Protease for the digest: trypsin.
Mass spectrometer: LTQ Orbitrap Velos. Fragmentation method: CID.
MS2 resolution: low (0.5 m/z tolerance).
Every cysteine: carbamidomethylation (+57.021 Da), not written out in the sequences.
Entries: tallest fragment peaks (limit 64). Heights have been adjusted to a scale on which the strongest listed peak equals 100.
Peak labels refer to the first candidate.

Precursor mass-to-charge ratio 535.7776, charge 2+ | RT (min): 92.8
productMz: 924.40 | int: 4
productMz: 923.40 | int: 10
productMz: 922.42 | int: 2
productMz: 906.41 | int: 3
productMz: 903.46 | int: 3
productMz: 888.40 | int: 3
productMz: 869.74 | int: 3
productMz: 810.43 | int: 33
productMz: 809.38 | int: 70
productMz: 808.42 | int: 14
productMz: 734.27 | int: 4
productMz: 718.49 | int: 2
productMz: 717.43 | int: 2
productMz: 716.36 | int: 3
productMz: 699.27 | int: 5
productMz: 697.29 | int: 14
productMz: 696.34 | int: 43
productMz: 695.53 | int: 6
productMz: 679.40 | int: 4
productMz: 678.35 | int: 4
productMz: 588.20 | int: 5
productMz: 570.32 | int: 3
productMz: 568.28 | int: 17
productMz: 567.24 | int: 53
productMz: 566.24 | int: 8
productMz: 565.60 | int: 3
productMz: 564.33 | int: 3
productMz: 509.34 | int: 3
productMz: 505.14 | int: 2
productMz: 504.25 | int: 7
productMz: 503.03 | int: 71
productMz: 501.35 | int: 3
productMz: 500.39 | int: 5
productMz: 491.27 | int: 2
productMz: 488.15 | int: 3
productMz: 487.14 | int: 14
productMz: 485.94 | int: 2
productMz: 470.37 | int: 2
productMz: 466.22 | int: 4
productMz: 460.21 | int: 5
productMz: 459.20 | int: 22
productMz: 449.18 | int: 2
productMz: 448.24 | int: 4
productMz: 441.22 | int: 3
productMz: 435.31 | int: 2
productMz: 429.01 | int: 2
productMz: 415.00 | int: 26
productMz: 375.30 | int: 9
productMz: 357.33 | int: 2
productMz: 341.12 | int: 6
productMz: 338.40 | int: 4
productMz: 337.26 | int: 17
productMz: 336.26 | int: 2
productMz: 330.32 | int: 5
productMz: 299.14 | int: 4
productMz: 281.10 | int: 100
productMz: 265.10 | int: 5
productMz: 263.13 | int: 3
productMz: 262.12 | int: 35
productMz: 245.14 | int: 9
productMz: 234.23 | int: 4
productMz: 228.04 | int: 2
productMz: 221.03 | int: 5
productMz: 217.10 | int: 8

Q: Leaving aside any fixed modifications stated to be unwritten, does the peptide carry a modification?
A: Yes. To report: a SILAC label on K8.

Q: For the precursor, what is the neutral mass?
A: Neutral mass = 2 × (m/z − 1.00728) = 1069.541 Da.

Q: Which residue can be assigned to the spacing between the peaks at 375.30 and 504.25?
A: The spacing comes out at 128.95. That corresponds to glutamate (E), residue mass 129.04.

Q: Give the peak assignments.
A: 337.26 [y2], 466.22 [y3], 567.24 [y4], 696.34 [y5], 809.38 [y6], 923.40 [y7], 262.12 [b2], 375.30 [b3], 504.25 [b4], 734.27 [b6], 448.24 [y3-H2O], 678.35 [y5-H2O], 679.40 [y5-NH3], 906.41 [y7-NH3], 245.14 [b2-NH3], 487.14 [b4-NH3], 588.20 [b5-NH3], 716.36 [b6-H2O], 903.46 [b7-NH3], 488.15 [b4-NH3 isotope], 505.14 [b4 isotope], 568.28 [y4 isotope], 697.29 [y5 isotope], 810.43 [y6 isotope], 924.40 [y7 isotope]

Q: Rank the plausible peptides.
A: FNLETEWK[Label:2H(4)]
ID confidence: high, 99%
Runners-up: none

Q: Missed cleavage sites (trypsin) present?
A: It has none.

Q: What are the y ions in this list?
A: y2, y3, y4, y5, y6 and y7.